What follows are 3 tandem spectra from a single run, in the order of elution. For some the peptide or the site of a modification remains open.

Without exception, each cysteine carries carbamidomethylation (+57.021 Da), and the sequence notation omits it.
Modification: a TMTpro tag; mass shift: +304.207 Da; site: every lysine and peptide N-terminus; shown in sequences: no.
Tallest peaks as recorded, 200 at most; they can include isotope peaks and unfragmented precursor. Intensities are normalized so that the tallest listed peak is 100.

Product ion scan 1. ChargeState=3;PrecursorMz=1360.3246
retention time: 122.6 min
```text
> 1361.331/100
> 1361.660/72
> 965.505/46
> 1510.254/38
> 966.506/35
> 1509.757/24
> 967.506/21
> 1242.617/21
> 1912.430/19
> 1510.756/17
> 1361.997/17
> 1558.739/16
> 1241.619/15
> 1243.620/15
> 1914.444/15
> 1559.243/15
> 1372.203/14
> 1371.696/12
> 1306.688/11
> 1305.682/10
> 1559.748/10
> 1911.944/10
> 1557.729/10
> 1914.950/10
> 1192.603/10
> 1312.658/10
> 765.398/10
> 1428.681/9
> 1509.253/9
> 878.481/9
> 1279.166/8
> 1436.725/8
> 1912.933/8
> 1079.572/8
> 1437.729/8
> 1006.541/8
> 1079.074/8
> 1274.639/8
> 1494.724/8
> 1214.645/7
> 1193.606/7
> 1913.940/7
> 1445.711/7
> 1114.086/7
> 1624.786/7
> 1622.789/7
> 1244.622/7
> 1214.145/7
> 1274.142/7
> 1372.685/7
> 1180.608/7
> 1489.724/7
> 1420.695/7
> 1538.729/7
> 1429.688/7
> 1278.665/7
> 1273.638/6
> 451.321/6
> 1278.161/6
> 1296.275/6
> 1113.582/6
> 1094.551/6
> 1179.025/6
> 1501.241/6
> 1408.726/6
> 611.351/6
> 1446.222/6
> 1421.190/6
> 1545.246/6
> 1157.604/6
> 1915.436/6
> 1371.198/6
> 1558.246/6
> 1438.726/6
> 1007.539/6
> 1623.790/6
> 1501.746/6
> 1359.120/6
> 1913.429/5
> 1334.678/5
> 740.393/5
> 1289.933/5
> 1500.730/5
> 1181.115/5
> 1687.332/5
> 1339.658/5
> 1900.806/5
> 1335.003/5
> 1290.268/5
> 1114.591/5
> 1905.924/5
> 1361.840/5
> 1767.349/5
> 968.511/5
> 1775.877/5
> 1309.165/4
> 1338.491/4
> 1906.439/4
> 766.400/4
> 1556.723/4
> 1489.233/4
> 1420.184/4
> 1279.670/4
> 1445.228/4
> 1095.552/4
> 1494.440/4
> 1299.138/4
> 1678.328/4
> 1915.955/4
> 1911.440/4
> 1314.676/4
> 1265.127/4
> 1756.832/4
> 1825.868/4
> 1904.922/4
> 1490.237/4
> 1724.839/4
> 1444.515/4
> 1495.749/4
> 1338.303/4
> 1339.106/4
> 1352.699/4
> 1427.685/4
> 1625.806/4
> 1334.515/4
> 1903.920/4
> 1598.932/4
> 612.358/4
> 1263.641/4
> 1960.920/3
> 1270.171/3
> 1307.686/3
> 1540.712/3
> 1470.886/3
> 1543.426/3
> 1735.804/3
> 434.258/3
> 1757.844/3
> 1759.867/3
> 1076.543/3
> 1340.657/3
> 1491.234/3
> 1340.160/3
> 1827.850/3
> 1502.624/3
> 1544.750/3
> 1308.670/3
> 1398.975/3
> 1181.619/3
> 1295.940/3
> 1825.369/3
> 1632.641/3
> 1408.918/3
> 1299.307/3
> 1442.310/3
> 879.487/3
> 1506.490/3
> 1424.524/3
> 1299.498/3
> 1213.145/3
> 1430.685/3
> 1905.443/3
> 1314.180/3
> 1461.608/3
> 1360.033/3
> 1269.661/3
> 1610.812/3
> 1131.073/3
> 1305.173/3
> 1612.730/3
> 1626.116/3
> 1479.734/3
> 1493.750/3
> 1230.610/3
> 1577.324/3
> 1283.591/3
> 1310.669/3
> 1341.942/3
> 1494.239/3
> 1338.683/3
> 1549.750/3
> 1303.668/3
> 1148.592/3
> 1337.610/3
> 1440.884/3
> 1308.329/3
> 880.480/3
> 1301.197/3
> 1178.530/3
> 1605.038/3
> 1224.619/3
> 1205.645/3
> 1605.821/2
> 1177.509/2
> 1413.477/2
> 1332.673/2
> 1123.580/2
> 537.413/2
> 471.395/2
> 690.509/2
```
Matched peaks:
451.321 y1 +K
611.351 y2 +C
740.393 y3 +E
965.505 y5 +PQ
1094.551 y6 +E
1241.619 y7 +F
1427.685 y9 +AD
1556.723 y10 +E
1756.832 y12 +SI
434.258 b1 +E
765.398 b4 +TTE
878.481 b5 +I
1006.541 b6 +Q
1192.603 b8 +GE
1305.682 b9 +I
1436.725 b10 +M
1493.750 b11 +G
1622.789 b12 +E
1557.729 b22(2+)
1076.543 y6-H2O
1538.729 y10-H2O
1213.145 b17-H3PO4(2+)
1408.726 a10
612.358 y2 iso1
766.400 b4 iso1
879.487 b5 iso1
966.506 y5 iso1
967.506 y5 iso2
968.511 y5 iso3
1007.539 b6 iso1
1095.552 y6 iso1
1193.606 b8 iso1
1242.617 y7 iso1
1243.620 y7 iso2
1244.622 y7 iso3
1306.688 b9 iso1
1307.686 b9 iso2
1437.729 b10 iso1
1438.726 b10 iso2
1623.790 b12 iso1
1624.786 b12 iso2
1757.844 y12 iso1
Peptide matches:
  ETTEIQGEIMGETKS[Phospho]SIEADFEPQECK	70%
  ETTEIQGEIMGET[Phospho]KSSIEADFEPQECK	20%
  ETTEIQGEIMGETKSS[Phospho]IEADFEPQECK	10%
Neutral mass: 4077.952 Da

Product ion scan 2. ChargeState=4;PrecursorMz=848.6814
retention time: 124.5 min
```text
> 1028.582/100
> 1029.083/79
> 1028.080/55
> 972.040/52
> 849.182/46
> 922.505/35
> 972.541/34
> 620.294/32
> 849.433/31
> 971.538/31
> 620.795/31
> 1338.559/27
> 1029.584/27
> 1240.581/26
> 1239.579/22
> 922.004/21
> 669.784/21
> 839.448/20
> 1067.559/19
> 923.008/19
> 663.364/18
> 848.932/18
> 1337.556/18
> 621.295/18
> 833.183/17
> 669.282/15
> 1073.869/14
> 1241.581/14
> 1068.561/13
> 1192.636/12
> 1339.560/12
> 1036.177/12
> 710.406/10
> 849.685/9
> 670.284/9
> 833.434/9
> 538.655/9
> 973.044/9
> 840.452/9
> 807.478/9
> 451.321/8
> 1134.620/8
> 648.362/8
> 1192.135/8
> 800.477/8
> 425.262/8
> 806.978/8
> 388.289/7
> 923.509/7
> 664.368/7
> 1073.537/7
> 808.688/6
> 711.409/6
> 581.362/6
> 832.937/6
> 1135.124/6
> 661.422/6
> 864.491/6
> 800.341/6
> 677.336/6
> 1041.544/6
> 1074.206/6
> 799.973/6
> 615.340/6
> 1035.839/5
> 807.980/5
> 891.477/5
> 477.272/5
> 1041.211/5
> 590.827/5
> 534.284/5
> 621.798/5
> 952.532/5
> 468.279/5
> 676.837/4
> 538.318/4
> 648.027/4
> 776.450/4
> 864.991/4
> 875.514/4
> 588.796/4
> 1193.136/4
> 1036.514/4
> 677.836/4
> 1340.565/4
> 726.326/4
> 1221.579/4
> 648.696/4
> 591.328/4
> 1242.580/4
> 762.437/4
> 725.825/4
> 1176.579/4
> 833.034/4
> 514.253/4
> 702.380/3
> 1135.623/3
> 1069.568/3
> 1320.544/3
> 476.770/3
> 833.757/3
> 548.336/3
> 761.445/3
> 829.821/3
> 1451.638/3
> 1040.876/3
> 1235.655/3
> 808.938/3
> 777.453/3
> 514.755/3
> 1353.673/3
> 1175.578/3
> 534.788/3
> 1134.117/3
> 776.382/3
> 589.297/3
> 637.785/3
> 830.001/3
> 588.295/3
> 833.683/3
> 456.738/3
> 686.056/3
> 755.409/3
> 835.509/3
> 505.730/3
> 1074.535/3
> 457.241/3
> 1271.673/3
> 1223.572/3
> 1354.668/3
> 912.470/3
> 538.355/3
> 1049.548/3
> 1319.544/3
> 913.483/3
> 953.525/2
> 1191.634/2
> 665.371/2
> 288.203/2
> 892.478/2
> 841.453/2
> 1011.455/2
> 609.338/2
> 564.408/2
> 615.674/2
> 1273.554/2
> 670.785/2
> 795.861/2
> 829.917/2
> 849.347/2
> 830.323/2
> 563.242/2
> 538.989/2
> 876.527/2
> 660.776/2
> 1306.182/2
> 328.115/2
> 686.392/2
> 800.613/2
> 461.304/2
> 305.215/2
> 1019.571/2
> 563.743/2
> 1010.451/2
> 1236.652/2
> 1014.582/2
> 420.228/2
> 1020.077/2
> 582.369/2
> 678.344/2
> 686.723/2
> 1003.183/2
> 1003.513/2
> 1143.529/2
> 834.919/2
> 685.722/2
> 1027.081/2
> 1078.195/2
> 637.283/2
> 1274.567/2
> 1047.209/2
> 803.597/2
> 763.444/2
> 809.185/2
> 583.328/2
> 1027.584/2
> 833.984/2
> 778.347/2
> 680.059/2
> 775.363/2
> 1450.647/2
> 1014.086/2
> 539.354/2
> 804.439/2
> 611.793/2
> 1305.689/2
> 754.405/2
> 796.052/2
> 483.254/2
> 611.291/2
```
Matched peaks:
288.203 y2 +IR
425.262 y3 +H
1010.451 y8
505.730 y8(2+)
563.242 y9(2+) +D
1337.556 y11 +PD
669.282 y11(2+)
1450.647 y12 +L
725.825 y12(2+)
775.363 y13(2+) +V
468.279 b1 +Y
581.362 b2 +L
710.406 b3 +E
839.448 b4 +E
952.532 b5 +L
1067.559 b6 +D
806.978 b8(2+) +IK
864.491 b9(2+) +D
922.004 b10(2+) +D
971.538 b11(2+) +V
1028.080 b12(2+) +L
1134.117 b14(2+) +PD
1191.634 b15(2+) +D
754.405 y6-H3PO4
912.470 y8-H3PO4
456.738 y8-H3PO4(2+)
514.253 y9-H3PO4(2+)
1239.579 y11-H3PO4
1273.554 y11-CH4SO
1319.544 y11-H2O
620.294 y11-H3PO4(2+)
637.283 y11-CH4SO(2+)
676.837 y12-H3PO4(2+)
1049.548 b6-H2O
1019.571 b12-NH3(2+)
328.115 internal-PDD
661.422 internal-DIK
663.364 internal-KDD
762.437 internal-KDDV
776.450 internal-DIKD
305.215 intact tag
457.241 y8-H3PO4(2+) iso1
514.755 y9-H3PO4(2+) iso1
563.743 y9(2+) iso1
582.369 b2 iso1
620.795 y11-H3PO4(2+) iso1
621.295 y11-H3PO4(2+) iso2
621.798 y11-H3PO4(2+) iso3
637.785 y11-CH4SO(2+) iso1
664.368 internal-KDD iso1
665.371 internal-KDD iso2
669.784 y11(2+) iso1
670.284 y11(2+) iso2
670.785 y11(2+) iso3
677.336 y12-H3PO4(2+) iso1
677.836 y12-H3PO4(2+) iso2
711.409 b3 iso1
726.326 y12(2+) iso1
763.444 internal-KDDV iso1
777.453 internal-DIKD iso1
807.478 b8(2+) iso1
807.980 b8(2+) iso2
840.452 b4 iso1
841.453 b4 iso2
864.991 b9(2+) iso1
922.505 b10(2+) iso1
923.008 b10(2+) iso2
923.509 b10(2+) iso3
972.040 b11(2+) iso1
972.541 b11(2+) iso2
973.044 b11(2+) iso3
1011.455 y8 iso1
1020.077 b12-NH3(2+) iso1
1028.582 b12(2+) iso1
1029.083 b12(2+) iso2
1029.584 b12(2+) iso3
1068.561 b6 iso1
1069.568 b6 iso2
1240.581 y11-H3PO4 iso1
1241.581 y11-H3PO4 iso2
1242.580 y11-H3PO4 iso3
1274.567 y11-CH4SO iso1
1320.544 y11-H2O iso1
1338.559 y11 iso1
1339.560 y11 iso2
1340.565 y11 iso3
Peptide matches:
  YLEELDIKDDVLPDDSAS[Phospho]M[Oxidation]IHIR	55%
  YLEELDIKDDVLPDDS[Phospho]ASM[Oxidation]IHIR	40%
Neutral mass: 3390.696 Da

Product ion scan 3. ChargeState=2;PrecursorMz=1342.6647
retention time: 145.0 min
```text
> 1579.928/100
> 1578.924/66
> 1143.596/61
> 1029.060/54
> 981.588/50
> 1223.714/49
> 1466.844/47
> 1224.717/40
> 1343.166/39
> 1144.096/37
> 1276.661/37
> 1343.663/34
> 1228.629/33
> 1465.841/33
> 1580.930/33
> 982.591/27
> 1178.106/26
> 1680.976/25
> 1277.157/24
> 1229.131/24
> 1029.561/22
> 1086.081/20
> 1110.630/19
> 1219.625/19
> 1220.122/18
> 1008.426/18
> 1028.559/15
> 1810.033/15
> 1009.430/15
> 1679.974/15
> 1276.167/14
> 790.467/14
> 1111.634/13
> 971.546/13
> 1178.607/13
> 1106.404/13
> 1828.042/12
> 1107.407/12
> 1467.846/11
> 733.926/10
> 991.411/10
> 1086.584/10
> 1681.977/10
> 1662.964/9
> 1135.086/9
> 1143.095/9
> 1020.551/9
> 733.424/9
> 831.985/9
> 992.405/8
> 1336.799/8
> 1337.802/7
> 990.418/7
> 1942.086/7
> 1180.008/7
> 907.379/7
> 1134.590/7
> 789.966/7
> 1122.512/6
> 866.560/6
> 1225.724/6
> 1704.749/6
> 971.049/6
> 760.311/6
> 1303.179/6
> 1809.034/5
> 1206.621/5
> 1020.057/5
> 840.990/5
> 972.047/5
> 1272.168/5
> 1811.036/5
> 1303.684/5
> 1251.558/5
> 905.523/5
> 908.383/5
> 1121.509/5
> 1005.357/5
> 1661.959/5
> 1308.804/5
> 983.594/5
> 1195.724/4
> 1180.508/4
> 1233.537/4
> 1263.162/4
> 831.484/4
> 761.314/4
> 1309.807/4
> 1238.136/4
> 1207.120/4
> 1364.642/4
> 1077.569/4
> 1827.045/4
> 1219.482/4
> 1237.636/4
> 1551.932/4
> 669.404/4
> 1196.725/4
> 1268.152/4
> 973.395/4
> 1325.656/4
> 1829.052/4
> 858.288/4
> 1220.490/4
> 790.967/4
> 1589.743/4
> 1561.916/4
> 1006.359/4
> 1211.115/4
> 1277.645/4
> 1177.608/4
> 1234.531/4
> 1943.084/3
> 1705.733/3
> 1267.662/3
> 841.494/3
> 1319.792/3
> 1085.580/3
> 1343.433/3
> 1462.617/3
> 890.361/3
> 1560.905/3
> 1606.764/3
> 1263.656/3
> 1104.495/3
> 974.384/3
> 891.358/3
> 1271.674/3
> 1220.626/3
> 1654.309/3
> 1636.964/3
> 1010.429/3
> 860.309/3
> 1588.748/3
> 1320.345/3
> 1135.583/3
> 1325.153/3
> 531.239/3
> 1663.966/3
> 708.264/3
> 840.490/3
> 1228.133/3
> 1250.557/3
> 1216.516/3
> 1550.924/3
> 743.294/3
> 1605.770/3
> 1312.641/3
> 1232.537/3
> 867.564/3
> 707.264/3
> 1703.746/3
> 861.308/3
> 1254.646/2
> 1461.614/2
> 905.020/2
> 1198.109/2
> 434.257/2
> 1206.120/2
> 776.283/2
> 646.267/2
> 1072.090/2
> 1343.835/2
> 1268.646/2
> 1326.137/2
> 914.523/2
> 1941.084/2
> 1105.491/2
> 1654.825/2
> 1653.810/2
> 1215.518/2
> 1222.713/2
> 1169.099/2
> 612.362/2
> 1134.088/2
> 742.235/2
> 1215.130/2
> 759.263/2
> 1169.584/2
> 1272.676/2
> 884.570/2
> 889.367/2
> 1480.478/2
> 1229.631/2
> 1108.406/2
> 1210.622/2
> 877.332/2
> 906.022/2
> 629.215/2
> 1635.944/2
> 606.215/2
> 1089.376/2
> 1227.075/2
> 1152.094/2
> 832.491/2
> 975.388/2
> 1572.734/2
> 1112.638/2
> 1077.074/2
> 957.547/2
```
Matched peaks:
629.215 y5
858.288 y7 +ND
1005.357 y8 +F
1106.404 y9 +T
1219.482 y10 +I
1461.614 y12 +IE
1703.746 y14 +EI
434.257 b1 +E
866.560 b2 +K
981.588 b3 +D
1110.630 b4 +E
1223.714 b5 +I
1336.799 b6 +I
1465.841 b7 +E
1578.924 b8 +I
789.966 b8(2+)
1679.974 b9 +T
840.490 b9(2+)
1827.045 b10 +F
1941.084 b11 +N
971.049 b11(2+)
1028.559 b12(2+) +D
1085.580 b13(2+) +N
1143.095 b14(2+) +D
531.239 y5-H3PO4
646.267 y6-H3PO4
760.311 y7-H3PO4
907.379 y8-H3PO4
1008.426 y9-H3PO4
1089.376 y9-NH3
1121.509 y10-H3PO4
1250.557 y11-H3PO4
1605.770 y14-H3PO4
1560.905 b8-H2O
1661.959 b9-H2O
831.484 b9-H2O(2+)
1809.034 b10-H2O
905.020 b10-H2O(2+)
1077.074 b13-NH3(2+)
1134.088 b14-H2O(2+)
1134.590 b14-NH3(2+)
1177.608 b15-H3PO4(2+)
1228.133 b16-H3PO4(2+)
1195.724 a5
1308.804 a6
1550.924 a8
790.467 internal-KDEI
761.314 y7-H3PO4 iso1
840.990 b9(2+) iso1
841.494 b9(2+) iso2
867.564 b2 iso1
905.523 b10-H2O(2+) iso1
906.022 b10-H2O(2+) iso2
908.383 y8-H3PO4 iso1
971.546 b11(2+) iso1
972.047 b11(2+) iso2
982.591 b3 iso1
983.594 b3 iso2
1006.359 y8 iso1
1009.430 y9-H3PO4 iso1
1010.429 y9-H3PO4 iso2
1077.569 b13-NH3(2+) iso1
1107.407 y9 iso1
1108.406 y9 iso2
1111.634 b4 iso1
1112.638 b4 iso2
1122.512 y10-H3PO4 iso1
1135.086 b14-NH3(2+) iso1
1135.583 b14-NH3(2+) iso2
1196.725 a5 iso1
1220.490 y10 iso1
1224.717 b5 iso1
1225.724 b5 iso2
1309.807 a6 iso1
1337.802 b6 iso1
1462.617 y12 iso1
1466.844 b7 iso1
1467.846 b7 iso2
1551.932 a8 iso1
1561.916 b8-H2O iso1
1579.928 b8 iso1
1580.930 b8 iso2
1606.764 y14-H3PO4 iso1
1662.964 b9-H2O iso1
1663.966 b9-H2O iso2
1680.976 b9 iso1
1681.977 b9 iso2
Peptide matches:
  EKDEIIEITFNDNDS[Phospho]TI	90%
  EKDEIIEITFNDNDST[Phospho]I	5%
Modified residues: phosphorylation on S15
Formula: C101[13C]14H185N22[15N]4O44P
Neutral mass: 2683.315 Da
Stretches of unproven order: S15-I17

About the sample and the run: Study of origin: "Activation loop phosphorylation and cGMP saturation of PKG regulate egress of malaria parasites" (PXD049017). The sample was taken from Plasmodium falciparum 3D7. Conditions of this sample: strain: 3D7; material: schizonts; treatment: compound 2 for 2 h then washout for 15 min; extract: phosphopeptides (SMOAC TiO2 and Fe-NTA), high pH reversed-phase fraction; tmt mix: PKG-GFP control, pkg T695A and pkg T695E lines (rapamycin treated), 3 biological x 2 technical replicates; fraction: 4. The digesting enzyme was trypsin. MS/MS on Orbitrap Eclipse, fragmentation by CID.